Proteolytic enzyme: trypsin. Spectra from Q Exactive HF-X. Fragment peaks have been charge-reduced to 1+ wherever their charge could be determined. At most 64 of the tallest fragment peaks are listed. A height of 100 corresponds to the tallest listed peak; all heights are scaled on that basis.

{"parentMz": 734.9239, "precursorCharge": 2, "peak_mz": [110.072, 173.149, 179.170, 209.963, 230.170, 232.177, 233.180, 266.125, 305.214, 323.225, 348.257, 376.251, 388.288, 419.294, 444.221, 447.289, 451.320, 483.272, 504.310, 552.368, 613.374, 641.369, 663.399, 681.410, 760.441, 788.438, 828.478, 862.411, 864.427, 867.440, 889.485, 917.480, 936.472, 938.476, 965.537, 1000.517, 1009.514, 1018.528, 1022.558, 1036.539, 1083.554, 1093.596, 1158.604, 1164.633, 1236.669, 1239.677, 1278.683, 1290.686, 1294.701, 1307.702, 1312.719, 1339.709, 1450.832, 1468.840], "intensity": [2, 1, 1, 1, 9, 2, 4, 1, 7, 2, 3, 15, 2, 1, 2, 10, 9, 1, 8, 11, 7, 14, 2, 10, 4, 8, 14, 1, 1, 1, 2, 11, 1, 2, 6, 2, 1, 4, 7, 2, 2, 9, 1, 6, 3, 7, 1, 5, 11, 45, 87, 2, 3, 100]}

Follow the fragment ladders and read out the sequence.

Precursor: m/z 734.9239; charge: 2+; neutral mass: 1467.833 Da.

y ions in order from the C-terminus, measured from water plus a proton (19.018):
y1 451.320: +432.302 = K(+304.21)
y2 552.368: +101.048 = T
y3 681.410: +129.042 = E
y4 828.478: +147.068 = F
y5 965.537: +137.059 = H
y6 1022.558: +57.021 = G
y7 1093.596: +71.038 = A
From: last y ion; to: whole peptide (MH+); difference: 375.24 = A with the terminal +304.21

b ions, from the N-terminus, starting at a proton (1.007):
b1 376.251: +375.244 = A with the terminal +304.21
b2 447.289: +71.038 = A
b3 504.310: +57.021 = G
b4 641.369: +137.059 = H
b5 788.438: +147.069 = F
b6 917.480: +129.042 = E
b7 1018.528: +101.048 = T
From the last b ion to the whole peptide (MH+, less water): 432.30 = K(+304.21)

Calculated mass 1467.833 Da; matched peptide [+304.2071]-AAGHFETK[+304.2071].

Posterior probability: 99%
What each peak is:
451.320 → y1+
552.368 → y2+
681.410 → y3+
828.478 → y4+
965.537 → y5+
483.272 → y5++
1022.558 → y6+
1093.596 → y7+
376.251 → b1+
447.289 → b2+
504.310 → b3+
641.369 → b4+
788.438 → b5+
917.480 → b6+
1018.528 → b7+
663.399 → y3-H2O+
1000.517 → b7-H2O+
348.257 → a1+
419.294 → a2+
613.374 → a4+
760.441 → a5+
889.485 → a6+
1468.840 → parent+
266.125 → AGH internal
110.072 → imm. H
305.214 → cleaved tag